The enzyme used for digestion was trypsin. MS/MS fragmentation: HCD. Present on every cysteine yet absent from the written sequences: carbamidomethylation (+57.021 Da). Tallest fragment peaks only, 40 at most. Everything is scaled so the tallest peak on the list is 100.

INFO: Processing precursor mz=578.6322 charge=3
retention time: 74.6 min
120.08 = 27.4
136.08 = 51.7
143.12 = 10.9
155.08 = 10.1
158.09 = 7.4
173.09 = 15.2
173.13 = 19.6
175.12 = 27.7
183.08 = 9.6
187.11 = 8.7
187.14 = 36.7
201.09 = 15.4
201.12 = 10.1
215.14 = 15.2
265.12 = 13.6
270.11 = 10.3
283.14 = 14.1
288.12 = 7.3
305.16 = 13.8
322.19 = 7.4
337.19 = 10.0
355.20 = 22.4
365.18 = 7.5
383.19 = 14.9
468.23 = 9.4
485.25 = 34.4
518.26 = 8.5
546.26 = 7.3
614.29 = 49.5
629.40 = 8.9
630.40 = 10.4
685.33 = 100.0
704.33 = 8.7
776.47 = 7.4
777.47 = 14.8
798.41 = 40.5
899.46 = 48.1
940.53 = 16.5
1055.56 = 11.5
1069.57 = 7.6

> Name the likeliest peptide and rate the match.
EASIYTGITLAEYFR
Chance of being right: 0.99

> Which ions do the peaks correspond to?
120.08: imm F; 136.08: imm Y; 158.09: y1-17; 173.09: a2; 173.13: SI-28 internal; 175.12: y1; 183.08: b2-18; 187.14: IT-28 internal; 201.09: b2; 201.12: SI internal; 215.14: IT internal; 265.12: YT internal; 270.11: b3-18; 288.12: b3; 305.16: y2-17; 322.19: y2; 383.19: b4-18; 468.23: y3-17; 485.25: y3; 546.26: b5-18; 614.29: y4; 685.33: y5; 704.33: b7-18; 798.41: y6; 899.46: y7; 1069.57: y9

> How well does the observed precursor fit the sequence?
The m/z calculates to 578.6297, so the error is +4.4 ppm.

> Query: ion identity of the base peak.
The signal at m/z 685.33 corresponds to y5, namely the last 5 residues (AEYFR), charge 1+.